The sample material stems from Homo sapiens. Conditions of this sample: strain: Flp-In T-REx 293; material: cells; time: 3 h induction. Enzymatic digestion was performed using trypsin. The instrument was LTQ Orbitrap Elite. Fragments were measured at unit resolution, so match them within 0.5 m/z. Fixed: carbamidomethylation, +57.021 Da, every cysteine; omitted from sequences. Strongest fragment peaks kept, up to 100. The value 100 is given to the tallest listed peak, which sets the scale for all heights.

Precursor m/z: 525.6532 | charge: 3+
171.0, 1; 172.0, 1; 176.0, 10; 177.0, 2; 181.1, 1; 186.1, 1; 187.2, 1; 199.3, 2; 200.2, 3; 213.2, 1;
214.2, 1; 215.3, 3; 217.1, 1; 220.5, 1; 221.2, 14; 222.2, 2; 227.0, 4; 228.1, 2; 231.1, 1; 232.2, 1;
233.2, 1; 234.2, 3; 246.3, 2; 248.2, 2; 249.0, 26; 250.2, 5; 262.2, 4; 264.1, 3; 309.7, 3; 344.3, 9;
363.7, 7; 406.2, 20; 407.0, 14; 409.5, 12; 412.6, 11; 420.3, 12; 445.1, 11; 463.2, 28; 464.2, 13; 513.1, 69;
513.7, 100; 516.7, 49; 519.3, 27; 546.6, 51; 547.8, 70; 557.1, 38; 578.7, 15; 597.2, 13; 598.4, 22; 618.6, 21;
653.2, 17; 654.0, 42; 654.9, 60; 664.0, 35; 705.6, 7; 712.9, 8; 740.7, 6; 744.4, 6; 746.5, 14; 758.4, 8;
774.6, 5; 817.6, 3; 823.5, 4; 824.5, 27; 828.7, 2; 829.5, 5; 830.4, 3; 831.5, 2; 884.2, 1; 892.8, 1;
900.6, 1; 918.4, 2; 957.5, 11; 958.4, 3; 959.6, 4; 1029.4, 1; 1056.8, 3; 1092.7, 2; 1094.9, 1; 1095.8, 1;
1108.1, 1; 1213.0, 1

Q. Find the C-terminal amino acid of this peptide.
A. Lysine (K).

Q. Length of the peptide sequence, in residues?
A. Residues: 15.

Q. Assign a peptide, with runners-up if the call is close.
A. FTITPPTAQVVGVLK(+4.03)
Estimated confidence: 99%
Alternative assignments: n/a

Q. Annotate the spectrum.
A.
249.0 b2
264.1 y2
309.7 y6 2+
406.2 b8-H2O 2+
409.5 y8 2+
420.3 y4
463.2 b4
519.3 y5
547.8 y11-H2O 2+
557.1 y11 2+
578.7 b11 2+
618.6 y6
654.9 y13-H2O 2+
664.0 y13 2+
705.6 y14-H2O 2+
712.9 b14 2+
746.5 y7
758.4 b7
817.6 y8
829.5 b8
830.4 b8 iso1
957.5 b9
958.4 b9 iso1

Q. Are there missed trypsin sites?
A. Missed cleavages: none.

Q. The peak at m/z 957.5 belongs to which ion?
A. Ion b9 is the peak at m/z 957.5: the first 9 residues (FTITPPTAQ), charge 1+.

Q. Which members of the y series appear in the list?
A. y2, y4, y5, y6, y7, y8, y11 and y13.